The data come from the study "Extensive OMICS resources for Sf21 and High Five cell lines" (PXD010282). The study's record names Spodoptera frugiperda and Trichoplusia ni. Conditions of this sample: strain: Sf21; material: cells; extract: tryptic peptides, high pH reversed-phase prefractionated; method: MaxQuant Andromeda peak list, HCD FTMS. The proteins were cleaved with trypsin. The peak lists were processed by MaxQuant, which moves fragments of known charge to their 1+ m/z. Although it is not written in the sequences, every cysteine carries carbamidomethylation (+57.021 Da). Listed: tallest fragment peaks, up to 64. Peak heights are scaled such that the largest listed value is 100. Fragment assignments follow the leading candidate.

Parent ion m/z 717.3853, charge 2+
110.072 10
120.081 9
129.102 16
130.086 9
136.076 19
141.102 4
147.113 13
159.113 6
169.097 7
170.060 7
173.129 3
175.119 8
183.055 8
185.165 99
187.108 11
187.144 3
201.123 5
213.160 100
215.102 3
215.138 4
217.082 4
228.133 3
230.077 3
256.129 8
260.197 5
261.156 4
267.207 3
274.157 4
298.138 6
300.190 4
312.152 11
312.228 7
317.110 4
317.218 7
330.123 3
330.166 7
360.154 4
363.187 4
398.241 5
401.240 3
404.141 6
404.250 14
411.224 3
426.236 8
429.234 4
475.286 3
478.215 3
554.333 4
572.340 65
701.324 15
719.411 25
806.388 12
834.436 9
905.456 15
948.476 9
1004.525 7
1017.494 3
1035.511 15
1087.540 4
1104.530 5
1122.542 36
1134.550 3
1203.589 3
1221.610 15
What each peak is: 147.11 is y1, 260.20 is y2, 317.22 is y3, 404.25 is y4, 475.29 is y5, 572.34 is y6, 719.41 is y7, 834.44 is y8, 948.48 is y9, 1035.51 is y10, 1122.54 is y11, 1221.61 is y12, 213.16 is b2, 312.23 is b3, 129.10 is y1-H2O, 130.09 is y1-NH3, 300.19 is y3-NH3, 554.33 is y6-H2O, 1017.49 is y10-H2O, 1104.53 is y11-H2O, 1203.59 is y12-H2O, 185.17 is a2, 141.10 is int PA-CO, 159.11 is int VS-CO, 169.10 is int PA, 187.11 is int VS, 230.08 is int ND, 256.13 is int PAS, 317.11 is int SND, 360.15 is int DFP, 404.14 is int SSND, 426.24 is int PASGL, 120.08 is immonium F
Top hit: VLVSSNDFPASGLK
How sure: confident
Elemental formula: C64H104N16O21
Theoretical neutral mass: 1432.7562 Da
Mass error: -0.1 ppm
Share of listed intensity explained: 74%
Precursor neutral mass: 1432.756 Da
Stretches of unproven order: V1-L2